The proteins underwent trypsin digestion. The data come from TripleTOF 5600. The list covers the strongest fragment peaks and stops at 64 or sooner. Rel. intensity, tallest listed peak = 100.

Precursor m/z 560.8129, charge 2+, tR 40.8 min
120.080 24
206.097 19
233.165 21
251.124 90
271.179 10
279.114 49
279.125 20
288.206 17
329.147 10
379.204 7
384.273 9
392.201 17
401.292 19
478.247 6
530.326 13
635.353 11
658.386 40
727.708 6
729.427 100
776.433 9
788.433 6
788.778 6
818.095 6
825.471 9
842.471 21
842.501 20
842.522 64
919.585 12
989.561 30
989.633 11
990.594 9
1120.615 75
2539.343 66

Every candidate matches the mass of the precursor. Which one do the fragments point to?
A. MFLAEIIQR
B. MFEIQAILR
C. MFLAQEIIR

C.

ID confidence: 99%
Peak identities: 288.21 = y2, 401.29 = y3, 530.33 = y4, 658.39 = y5, 729.43 = y6, 842.50 = y7, 989.56 = y8, 279.11 = b2, 392.20 = b3, 271.18 = y2-NH3, 825.47 = y7-NH3, 251.12 = a2, 1120.62 = precursor, 329.15 = internal AQE, 120.08 = immonium F